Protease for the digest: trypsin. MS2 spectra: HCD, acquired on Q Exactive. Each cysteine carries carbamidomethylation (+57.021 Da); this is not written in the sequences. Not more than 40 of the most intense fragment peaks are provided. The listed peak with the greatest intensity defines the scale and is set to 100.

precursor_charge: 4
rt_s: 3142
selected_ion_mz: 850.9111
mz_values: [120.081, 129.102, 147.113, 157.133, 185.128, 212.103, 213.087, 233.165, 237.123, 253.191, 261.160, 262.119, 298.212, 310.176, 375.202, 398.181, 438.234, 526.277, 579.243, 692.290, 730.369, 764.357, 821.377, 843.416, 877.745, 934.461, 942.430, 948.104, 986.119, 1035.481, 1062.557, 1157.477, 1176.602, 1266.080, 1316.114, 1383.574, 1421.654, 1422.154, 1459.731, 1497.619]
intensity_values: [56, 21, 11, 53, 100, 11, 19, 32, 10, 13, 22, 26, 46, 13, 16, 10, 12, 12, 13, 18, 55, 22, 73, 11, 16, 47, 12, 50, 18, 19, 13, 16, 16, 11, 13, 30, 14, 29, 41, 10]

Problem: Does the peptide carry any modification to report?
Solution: No reportable modification.

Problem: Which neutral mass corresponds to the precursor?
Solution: First m/z − 1.00728, then × 4: 3399.615 Da.

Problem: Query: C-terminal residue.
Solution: Residue: lysine (K).

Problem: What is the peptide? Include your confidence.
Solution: LALFNPDVCWDRNNPEPWNKLGPNDQYK
ID confidence: high

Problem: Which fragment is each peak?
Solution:
ion	m/z
b2	185.128
y7	821.377
imm F	120.081
y12²⁺	730.369
a2	157.133
y23³⁺	948.104
y8	934.461
b3	298.212
y12	1459.731
int(LF-CO)	233.165
y23²⁺ 13C	1422.154
int(FN)	262.119
y6	764.357
int(LF)	261.160
y1-H2O	129.102
int(PD)	213.087
y24³⁺	986.119
int(LFN)	375.202
y10	1176.602
y23²⁺	1421.654
y2	310.176
y9	1062.557
y3	438.234
int(PWNK)	526.277
y20²⁺	1266.080
y14²⁺	843.416
int(NP)	212.103
y1	147.113
int(PWN)	398.181

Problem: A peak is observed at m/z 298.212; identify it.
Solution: At m/z 298.212: b3, corresponding to the first 3 residues (LAL), charge 1+.

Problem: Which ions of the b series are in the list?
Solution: b2 and b3.